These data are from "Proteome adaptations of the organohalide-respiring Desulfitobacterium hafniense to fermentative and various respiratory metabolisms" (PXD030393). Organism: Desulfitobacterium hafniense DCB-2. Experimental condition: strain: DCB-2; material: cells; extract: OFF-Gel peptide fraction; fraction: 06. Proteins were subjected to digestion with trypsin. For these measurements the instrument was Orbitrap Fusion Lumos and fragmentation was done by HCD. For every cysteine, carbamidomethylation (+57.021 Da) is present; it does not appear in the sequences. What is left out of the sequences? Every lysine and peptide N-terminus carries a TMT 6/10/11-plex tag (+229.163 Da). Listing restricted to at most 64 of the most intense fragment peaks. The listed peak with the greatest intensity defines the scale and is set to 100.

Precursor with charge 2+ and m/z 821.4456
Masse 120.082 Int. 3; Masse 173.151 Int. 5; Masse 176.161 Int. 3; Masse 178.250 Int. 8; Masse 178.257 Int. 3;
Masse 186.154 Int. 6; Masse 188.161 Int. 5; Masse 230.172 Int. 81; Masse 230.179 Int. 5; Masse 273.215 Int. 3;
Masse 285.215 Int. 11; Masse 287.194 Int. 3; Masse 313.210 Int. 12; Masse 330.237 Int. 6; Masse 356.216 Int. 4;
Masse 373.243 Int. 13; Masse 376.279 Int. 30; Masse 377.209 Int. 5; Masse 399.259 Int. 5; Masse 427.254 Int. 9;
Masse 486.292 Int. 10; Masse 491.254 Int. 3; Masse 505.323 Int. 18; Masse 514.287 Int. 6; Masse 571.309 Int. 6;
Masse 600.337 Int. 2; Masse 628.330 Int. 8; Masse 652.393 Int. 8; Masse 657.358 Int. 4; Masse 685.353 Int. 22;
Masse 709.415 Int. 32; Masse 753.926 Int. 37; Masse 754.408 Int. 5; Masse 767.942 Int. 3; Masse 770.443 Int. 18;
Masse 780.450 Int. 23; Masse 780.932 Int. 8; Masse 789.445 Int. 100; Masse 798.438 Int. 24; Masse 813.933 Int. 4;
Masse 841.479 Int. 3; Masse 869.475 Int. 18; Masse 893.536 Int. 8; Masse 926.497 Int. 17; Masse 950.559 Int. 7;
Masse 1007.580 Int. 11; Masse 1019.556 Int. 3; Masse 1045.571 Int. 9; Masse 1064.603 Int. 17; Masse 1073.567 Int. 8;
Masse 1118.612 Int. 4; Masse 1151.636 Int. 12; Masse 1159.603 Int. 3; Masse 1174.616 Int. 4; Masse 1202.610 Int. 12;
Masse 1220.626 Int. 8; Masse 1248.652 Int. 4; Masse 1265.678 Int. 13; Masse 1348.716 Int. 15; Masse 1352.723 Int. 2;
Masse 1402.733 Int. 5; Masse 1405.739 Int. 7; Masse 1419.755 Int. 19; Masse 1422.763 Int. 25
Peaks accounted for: 376.28 = y1 | 505.32 = y2 | 652.39 = y3 | 709.42 = y4 | 780.45 = y5 | 893.54 = y6 | 950.56 = y7 | 1007.58 = y8 | 1064.60 = y9 | 1151.64 = y10 | 1265.68 = y11 | 377.21 = b1 | 491.25 = b2 | 1248.65 = y11-NH3 | 427.25 = b2-CH4SO | 514.29 = b3-CH4SO | 571.31 = b4-CH4SO | 628.33 = b5-CH4SO | 685.35 = b6-CH4SO | 798.44 = b7-CH4SO | 869.48 = b8-CH4SO | 926.50 = b9-CH4SO | 1073.57 = b10-CH4SO | 1202.61 = b11-CH4SO | 789.45 = precursor-CH4SO^2 | 120.08 = immonium F | 230.17 = intact tag
Leading candidate: M(ox)NSGGGLAGFEK
Certainty: 0.99
Mods: oxidation on M1; Formula: C65[13C]8H118N16[15N]2O22S; Calculated monoisotopic mass: 1640.8598 Da; Error: +10.3 ppm; Cleavages seen: 11 of 11; Source protein: L-lactate permease (Dhaf_3390, B8G2Q8); Precursor neutral mass: 1640.877 Da; Termini: one end was not made by the enzyme